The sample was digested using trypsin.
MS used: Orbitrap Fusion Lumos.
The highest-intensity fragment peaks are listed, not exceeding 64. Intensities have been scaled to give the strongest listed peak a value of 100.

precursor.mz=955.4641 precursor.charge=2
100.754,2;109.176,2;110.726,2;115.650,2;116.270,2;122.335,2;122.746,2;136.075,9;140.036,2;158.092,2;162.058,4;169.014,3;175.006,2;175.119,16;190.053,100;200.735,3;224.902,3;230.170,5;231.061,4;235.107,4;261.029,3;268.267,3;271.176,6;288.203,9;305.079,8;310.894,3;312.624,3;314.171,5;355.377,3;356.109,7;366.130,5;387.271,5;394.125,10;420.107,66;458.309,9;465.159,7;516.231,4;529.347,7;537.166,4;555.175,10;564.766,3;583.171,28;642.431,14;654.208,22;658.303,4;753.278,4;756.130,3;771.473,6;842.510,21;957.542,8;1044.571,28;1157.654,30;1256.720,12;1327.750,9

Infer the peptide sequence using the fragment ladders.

From precursor m/z 955.4641 and charge 2+, the neutral mass comes to 1908.914 Da.

y fragments, read from the C-terminus, starting with one water and one proton (19.018):
y1 175.119: +156.101 = R
y2 288.203: +113.084 = L/I
y3 387.271: +99.068 = V
y4 458.309: +71.038 = A
y5 529.347: +71.038 = A
y6 642.431: +113.084 = L/I
y7 771.473: +129.042 = E
y8 842.510: +71.037 = A
y9 957.542: +115.032 = D
y10 1044.571: +87.029 = S
y11 1157.654: +113.083 = L/I
y12 1256.720: +99.066 = V
y13 1327.750: +71.030 = A
From the last y ion up to MH+: 582.17 = unidentified residues

b ladder as read from the N-terminus, with a proton (1.007) as the base:
b1 190.053: +189.046 = M(+15.99) with the terminal +42.01
b2 305.079: +115.026 = D
b3 420.107: +115.028 = D
b4 583.171: +163.064 = Y
b5 654.208: +71.037 = A
b6 753.278: +99.070 = V

The peptide (ac)-M(ox)DDYAVLSDAELAAVLR is the match, with a theoretical mass of 1908.914 Da. The steps do not tell L from I, so the letters chosen there are not shown by the ladders.

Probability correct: 0.99
Identified fragments: b1 (190.053), b3 (420.107), y11 (1157.654), y10 (1044.571), b4 (583.171), b5 (654.208), y8 (842.510), y1 (175.119), y6 (642.431), y12 (1256.720), internal-DDY (394.125), a4 (555.175), y2 (288.203), y13 (1327.750), Imm-Y (136.075), y4 (458.309), b2 (305.079), y9 (957.542), internal-DDYA (465.159), y5 (529.347), b3-CH4SO (356.109), y2-NH3 (271.176), y7 (771.473), y3 (387.271), internal-AEL (314.171), a1 (162.058), internal-YA (235.107), internal-DD (231.061), b6 (753.278), y1-NH3 (158.092)